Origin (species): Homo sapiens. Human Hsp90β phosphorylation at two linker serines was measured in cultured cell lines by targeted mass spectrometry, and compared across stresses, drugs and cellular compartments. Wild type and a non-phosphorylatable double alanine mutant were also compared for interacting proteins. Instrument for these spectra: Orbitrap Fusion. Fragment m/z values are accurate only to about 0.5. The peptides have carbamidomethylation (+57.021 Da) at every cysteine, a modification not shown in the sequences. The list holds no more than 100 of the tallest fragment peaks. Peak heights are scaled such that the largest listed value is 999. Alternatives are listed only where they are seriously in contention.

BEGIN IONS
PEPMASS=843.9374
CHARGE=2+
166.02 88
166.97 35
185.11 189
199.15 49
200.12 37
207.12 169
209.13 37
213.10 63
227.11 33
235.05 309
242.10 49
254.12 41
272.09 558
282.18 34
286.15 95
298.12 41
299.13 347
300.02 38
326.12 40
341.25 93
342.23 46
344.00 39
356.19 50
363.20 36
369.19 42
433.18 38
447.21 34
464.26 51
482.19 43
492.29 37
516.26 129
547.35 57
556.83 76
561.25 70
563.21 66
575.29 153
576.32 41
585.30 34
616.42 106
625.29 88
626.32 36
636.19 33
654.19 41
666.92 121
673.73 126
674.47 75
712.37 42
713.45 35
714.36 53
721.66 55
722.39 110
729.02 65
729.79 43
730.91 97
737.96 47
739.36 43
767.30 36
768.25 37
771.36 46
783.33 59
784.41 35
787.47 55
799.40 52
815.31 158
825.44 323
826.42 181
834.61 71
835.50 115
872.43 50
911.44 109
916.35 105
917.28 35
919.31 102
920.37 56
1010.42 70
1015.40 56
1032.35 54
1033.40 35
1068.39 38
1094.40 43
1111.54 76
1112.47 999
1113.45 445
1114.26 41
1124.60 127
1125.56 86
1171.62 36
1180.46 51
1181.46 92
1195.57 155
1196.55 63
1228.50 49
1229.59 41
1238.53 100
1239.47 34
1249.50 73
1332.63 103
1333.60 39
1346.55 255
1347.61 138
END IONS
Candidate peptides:
  VLQPHPVTPSDTETR(+10): 99%
Modifications: a heavy SILAC label on R15
Elemental formula: C66[13C]6H117N17[15N]4O25
Protein's organism: Homo sapiens
Precursor neutral mass: 1685.860 Da
Fragment matches: y1 or a2 at 185.11; b2 at 213.10; y2 at 286.15; b3 at 341.25; y4 at 516.26; a5 at 547.35; b5 at 575.29; b5 13C at 576.32; y11-H2O++ at 616.42; y11++ at 625.29; y12++ at 673.73; b7 at 771.36; y7 at 815.31; b8 at 872.43; y8 at 916.35; y8 13C at 917.28; y9 at 1015.40; y10-H2O at 1094.40; y10 at 1112.47; y10 13C at 1113.45; b11 at 1171.62; y11 at 1249.50; y12 at 1346.55; y12 13C at 1347.61